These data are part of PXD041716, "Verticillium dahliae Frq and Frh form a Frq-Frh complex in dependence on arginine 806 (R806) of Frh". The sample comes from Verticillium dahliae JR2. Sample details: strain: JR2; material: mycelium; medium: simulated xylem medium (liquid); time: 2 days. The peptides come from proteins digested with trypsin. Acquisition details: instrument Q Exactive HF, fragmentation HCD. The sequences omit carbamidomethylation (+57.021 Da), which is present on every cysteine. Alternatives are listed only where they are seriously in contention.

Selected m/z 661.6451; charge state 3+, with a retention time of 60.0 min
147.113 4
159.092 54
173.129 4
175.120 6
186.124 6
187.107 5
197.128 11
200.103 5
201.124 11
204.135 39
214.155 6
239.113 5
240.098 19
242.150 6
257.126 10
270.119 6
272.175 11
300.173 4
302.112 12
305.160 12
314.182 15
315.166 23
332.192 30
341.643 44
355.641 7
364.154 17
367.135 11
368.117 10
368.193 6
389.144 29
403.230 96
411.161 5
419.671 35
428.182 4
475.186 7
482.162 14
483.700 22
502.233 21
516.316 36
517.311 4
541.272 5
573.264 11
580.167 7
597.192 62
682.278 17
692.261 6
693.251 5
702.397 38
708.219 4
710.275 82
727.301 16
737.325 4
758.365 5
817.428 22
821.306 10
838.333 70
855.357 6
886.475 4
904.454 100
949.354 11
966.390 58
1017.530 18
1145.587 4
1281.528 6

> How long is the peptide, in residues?
The peptide has 17 residues.

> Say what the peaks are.
147.113 y1; 159.092 imm(W); 173.129 internal IS-CO; 186.124 y2-H2O; 187.107 y2-NH3; 200.103 internal AQ; 201.124 internal IS; 204.135 y2; 214.155 internal LQ-CO; 242.150 internal LQ; 257.126 internal QQ; 272.175 internal WI-CO; 300.173 internal WI; 302.112 internal DW; 314.182 y3-H2O; 315.166 y3-NH3; 332.192 y3; 355.641 b6²⁺; 367.135 b3; 389.144 internal SDW; 403.230 y4; 411.161 b7-NH3²⁺; 419.671 b7²⁺; 475.186 b8-NH3²⁺; 482.162 b4; 483.700 b8²⁺; 502.233 internal ISDW; 516.316 y5; 580.167 b5-NH3; 597.192 b5; 682.278 a6; 692.261 b6-H2O; 693.251 b6-NH3; 702.397 y6; 710.275 b6; 817.428 y7; 821.306 b7-NH3; 838.333 b7; 904.454 y8; 949.354 b8-NH3; 966.390 b8; 1017.530 y9; 1145.587 y10; 1281.528 b11

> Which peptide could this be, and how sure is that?
NDHDDLQQISDWIAQGK (confidence 99%)

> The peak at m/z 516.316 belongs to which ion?
At m/z 516.316: y5, corresponding to the last 5 residues (IAQGK), charge 1+.

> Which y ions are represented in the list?
y1, y2, y3, y4, y5, y6, y7, y8, y9 and y10.